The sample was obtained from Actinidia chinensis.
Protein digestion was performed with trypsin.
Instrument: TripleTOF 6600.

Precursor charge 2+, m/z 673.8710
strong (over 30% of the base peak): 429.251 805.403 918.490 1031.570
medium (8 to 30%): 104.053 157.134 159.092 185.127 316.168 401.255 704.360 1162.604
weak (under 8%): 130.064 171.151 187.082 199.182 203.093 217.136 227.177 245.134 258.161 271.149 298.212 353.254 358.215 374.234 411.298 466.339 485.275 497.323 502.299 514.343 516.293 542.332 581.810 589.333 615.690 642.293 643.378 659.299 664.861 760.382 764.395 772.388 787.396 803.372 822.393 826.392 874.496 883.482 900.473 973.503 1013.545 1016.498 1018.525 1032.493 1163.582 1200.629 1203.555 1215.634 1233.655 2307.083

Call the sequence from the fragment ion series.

Precursor m/z 673.8710, charge 2+, neutral mass 1345.727 Da.

Take water plus a proton (19.018) as the start and read the y series from the C-terminus:
y ion 374.234: +355.216 = an unassigned stretch
y ion 502.299: +128.065 = Q
y ion 589.333: +87.034 = S
y ion 704.360: +115.027 = D
y ion 805.403: +101.043 = T
y ion 918.490: +113.087 = L/I
y ion 1031.570: +113.080 = L/I
y ion 1162.604: +131.034 = M
y ion 1233.655: +71.051 = A
Difference between MH+ and the last y ion: 113.08 = L/I

Take a proton (1.007) as the start and read the b series from the N-terminus:
b2 185.127: +184.120 = a gap that may be A + L/I (this step gives no order)
b3 316.168: +131.041 = M
b4 429.251: +113.083 = L/I
b5 542.332: +113.081 = L/I
b6 643.378: +101.046 = T
b ion 973.503: +330.125 = an unassigned stretch
b ion 1200.629: +227.126 = a gap that may be A + R, or L/I + N, or Q + V (this step gives no order)
The last b ion falls 128.10 short of MH+ minus water, which corresponds to K

Together the steps give LAMLLTDSQ{227.126}K, with each open stretch written as its mass. L is written for L/I.

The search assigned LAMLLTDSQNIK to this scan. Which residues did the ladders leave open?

NI accounts for the 227.126 gap (calc. 227.127).
The peptide's calculated mass is 1345.728 Da.

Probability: 0.99
Assignments: 374.23 y3, 502.30 y4, 589.33 y5, 704.36 y6, 805.40 y7, 918.49 y8, 1031.57 y9, 516.29 y9 2+, 1162.60 y10, 581.81 y10 2+, 1233.66 y11, 185.13 b2, 316.17 b3, 429.25 b4, 542.33 b5, 643.38 b6, 973.50 b9, 1200.63 b11, 485.28 y4-NH3, 787.40 y7-H2O, 900.47 y8-H2O, 1013.55 y9-H2O, 1215.63 y11-H2O, 157.13 a2, 401.26 a4, 514.34 a5, 664.86 p-H2O 2+, 199.18 int(LL-CO), 227.18 int(LL), 358.22 int(MLL), 104.05 imm(M)